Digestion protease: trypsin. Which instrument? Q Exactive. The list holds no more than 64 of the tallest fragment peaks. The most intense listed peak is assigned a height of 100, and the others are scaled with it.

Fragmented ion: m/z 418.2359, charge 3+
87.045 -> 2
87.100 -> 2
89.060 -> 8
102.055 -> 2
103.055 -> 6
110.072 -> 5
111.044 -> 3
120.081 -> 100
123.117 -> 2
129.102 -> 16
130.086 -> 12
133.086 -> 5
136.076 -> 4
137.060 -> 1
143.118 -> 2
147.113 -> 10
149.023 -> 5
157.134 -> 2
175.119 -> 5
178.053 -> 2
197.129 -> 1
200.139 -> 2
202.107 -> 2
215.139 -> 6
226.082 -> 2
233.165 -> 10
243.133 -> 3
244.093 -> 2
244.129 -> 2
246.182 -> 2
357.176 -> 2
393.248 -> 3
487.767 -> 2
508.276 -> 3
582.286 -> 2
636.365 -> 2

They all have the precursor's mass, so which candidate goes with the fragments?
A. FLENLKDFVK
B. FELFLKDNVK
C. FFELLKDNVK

FLENLKDFVK, option A. Series b and y, matched ions: 6 for A, 2 for B and 2 for C.

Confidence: firm
Ion assignments: 120.081 -> F immonium | 129.102 -> y_1-18 | 130.086 -> y_1-17 | 147.113 -> y_1 | 233.165 -> a_2 | 215.139 -> LE-28 internal | 393.248 -> y_3 | 243.133 -> LE internal | 508.276 -> y_4 | 102.055 -> E immonium | 636.365 -> y_5 | 244.093 -> EN internal | 246.182 -> y_2 | 487.767 -> y_8-18^2+ | 226.082 -> EN-18 internal | 357.176 -> LEN internal | 244.129 -> KD internal | 197.129 -> y_3^2+